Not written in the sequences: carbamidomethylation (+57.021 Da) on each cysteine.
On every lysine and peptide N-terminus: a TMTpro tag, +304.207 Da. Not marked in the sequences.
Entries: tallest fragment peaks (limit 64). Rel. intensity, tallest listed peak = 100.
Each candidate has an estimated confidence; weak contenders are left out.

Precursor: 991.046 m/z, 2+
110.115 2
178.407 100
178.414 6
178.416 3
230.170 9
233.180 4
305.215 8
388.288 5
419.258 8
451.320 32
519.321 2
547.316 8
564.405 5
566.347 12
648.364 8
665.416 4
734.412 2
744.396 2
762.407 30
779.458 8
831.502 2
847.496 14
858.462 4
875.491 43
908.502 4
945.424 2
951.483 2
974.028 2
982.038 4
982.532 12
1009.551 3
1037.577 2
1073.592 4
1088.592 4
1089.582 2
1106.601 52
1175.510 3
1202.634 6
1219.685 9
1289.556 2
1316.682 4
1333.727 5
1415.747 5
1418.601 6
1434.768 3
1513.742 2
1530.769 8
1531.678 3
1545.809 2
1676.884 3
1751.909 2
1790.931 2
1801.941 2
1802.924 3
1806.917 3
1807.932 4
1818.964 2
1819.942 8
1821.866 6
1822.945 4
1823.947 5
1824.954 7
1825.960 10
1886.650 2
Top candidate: NQTNLPTENVDK
Reliability: confident, 99%
Modified residues: only the fixed ones; Molecular formula: C72[13C]14H143N19[15N]4O29; Calculated monoisotopic mass: 1980.0773 Da; Share of listed intensity explained: 59%; Backbone bonds with an ion: 11 of 11; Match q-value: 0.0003; Source protein: TRPM8 channel-associated factor 1 (TCAF1, Q9Y4C2); Measured neutral mass: 1980.077 Da; Order taken from the database: none
Marked peaks: 305.22 is intact tag, 419.26 is b1, 451.32 is y1, 519.32 is a2, 547.32 is b2, 566.35 is y2, 648.36 is b3, 665.42 is y3, 734.41 is a4, 744.40 is b4-H2O, 762.41 is b4, 779.46 is y4, 847.50 is a5, 858.46 is b5-NH3, 875.49 is b5, 908.50 is y5, 982.04 is prec-H2O 2+, 982.53 is prec-NH3 2+, 1009.55 is y6, 1073.59 is b7, 1088.59 is y7-H2O, 1089.58 is y7-NH3, 1106.60 is y7, 1202.63 is b8, 1219.69 is y8, 1316.68 is b9, 1333.73 is y9, 1415.75 is b10, 1434.77 is y10, 1513.74 is b11-NH3, 1530.77 is b11, 1545.81 is y11-NH3

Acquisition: The sample comes from Homo sapiens. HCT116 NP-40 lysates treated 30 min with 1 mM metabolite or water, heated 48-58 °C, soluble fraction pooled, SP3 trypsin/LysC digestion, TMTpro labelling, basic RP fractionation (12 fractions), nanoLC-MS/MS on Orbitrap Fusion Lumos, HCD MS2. The sample: strain: HCT116; material: cell lysate; extract: soluble fraction after 48-58 °C heat gradient; multiplexed treatments: water control, O-acetyl-ADP-ribose, ADP-ribose, nicotinamide, NAD, AMP (1 mM each). Proteins were cut into peptides with trypsin. MS instrument: Orbitrap Fusion Lumos | fragmentation: HCD.